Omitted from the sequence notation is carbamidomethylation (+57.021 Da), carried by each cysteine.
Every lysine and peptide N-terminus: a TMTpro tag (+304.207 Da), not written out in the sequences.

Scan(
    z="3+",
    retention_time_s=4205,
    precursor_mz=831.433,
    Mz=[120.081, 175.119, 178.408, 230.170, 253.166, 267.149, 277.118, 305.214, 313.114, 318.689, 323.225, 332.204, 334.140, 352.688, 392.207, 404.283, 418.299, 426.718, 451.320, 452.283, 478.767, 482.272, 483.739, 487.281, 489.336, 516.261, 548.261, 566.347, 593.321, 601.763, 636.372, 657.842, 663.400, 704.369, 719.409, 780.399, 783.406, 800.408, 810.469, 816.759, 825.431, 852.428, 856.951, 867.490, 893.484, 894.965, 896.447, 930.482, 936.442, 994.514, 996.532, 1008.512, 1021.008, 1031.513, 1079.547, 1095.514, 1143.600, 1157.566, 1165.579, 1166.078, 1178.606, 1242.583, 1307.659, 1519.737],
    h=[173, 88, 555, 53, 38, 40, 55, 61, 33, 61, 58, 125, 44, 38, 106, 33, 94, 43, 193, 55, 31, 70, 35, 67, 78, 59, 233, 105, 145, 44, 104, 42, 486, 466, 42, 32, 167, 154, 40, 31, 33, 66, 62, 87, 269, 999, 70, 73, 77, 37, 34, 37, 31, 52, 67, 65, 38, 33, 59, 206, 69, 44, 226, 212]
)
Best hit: FHDLRPDEVADLFQTTQR - 0.99
Chemical formula: C104[13C]7H171N29[15N]2O34
Theoretical neutral mass: 2491.2780 Da
Backbone bonds with an ion: 12 of 17
Protein's organism: Homo sapiens
Neutral mass: 2491.277 Da
Order not fixed by the main ion series: H2-D3, L4-R5, P6-D7, T15-Q17
Assignments:
| m/z | ion |
|---|---|
| 120.081 | immonium F |
| 175.119 | y1 |
| 305.214 | intact tag |
| 352.688 | b3^2 |
| 452.283 | b1 |
| 478.767 | b5-NH3^2 |
| 482.272 | DLRP internal |
| 487.281 | b5^2 |
| 593.321 | b7^2 |
| 657.842 | b8^2 |
| 704.369 | b3 |
| 780.399 | y6 |
| 800.408 | b11^2 |
| 825.431 | precursor-H2O^3 |
| 856.951 | b12^2 |
| 893.484 | y7 |
| 894.965 | y15^2 |
| 930.482 | b13^2 |
| 994.514 | b14^2 |
| 1008.512 | y8 |
| 1021.008 | y17^2 |
| 1079.547 | y9 |
| 1178.606 | y10 |
| 1307.659 | y11 |
| 1519.737 | y13 |

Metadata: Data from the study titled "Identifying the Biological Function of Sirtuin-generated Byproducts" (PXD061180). Species of origin: Homo sapiens. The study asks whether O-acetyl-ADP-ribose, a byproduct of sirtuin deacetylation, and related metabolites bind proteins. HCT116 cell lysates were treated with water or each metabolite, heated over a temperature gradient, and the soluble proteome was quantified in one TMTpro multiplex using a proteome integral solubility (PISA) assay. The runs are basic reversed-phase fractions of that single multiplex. Proteins were cut into peptides with trypsin. Instrument: Orbitrap Fusion Lumos; fragmentation: HCD.